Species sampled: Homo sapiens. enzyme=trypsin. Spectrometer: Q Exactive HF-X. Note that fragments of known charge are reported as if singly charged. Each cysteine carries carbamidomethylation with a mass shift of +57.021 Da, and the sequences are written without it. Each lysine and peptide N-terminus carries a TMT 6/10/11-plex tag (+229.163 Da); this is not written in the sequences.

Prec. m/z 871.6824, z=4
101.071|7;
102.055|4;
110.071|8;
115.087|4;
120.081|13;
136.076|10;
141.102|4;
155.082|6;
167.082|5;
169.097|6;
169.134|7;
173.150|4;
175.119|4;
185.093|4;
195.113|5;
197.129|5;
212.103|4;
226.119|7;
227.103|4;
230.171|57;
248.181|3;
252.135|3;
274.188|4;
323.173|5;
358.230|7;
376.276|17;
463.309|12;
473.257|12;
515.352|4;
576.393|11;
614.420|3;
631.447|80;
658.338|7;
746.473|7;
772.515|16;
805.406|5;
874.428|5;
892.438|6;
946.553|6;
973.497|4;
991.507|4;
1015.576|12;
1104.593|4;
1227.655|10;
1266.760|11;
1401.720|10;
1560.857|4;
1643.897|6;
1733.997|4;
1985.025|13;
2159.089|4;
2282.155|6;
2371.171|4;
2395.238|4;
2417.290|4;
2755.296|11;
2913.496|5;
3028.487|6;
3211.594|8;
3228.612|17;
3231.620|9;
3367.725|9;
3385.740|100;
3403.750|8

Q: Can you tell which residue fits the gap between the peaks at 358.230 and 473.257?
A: gap=115.027; residue=aspartate (D); residue mass=115.027

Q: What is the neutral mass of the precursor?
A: It is 3482.700 Da, since (m/z − 1.00728) × 4 gives that value.

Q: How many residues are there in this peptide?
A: Its length is 24 residues.

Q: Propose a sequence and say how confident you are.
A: QDGQFSVLFTKCDSSPDS(+79.97)AEDVRK [98%]

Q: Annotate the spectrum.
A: [(631.447, "y3"), (230.171, "intact tag"), (376.276, "y1"), (1985.025, "b13"), (120.081, "imm. F"), (1015.576, "y7-H3PO4"), (473.257, "b2"), (2755.296, "b21-H3PO4"), (1401.720, "y11-H3PO4"), (1227.655, "y9-H3PO4"), (358.230, "b1"), (658.338, "b4"), (746.473, "y4"), (101.071, "imm. Q"), (946.553, "y6"), (2282.155, "y16-H3PO4"), (892.438, "b6"), (874.428, "b6-H2O"), (805.406, "b5"), (167.082, "int(SP-H2O)"), (2913.496, "y22-H3PO4"), (185.093, "int(SP)"), (102.055, "imm. E"), (973.497, "b7-H2O"), (1104.593, "b8"), (2371.171, "b17"), (2159.089, "b15"), (2395.238, "y17-H3PO4"), (991.507, "b7"), (515.352, "y2-NH3"), (614.420, "y3-NH3")]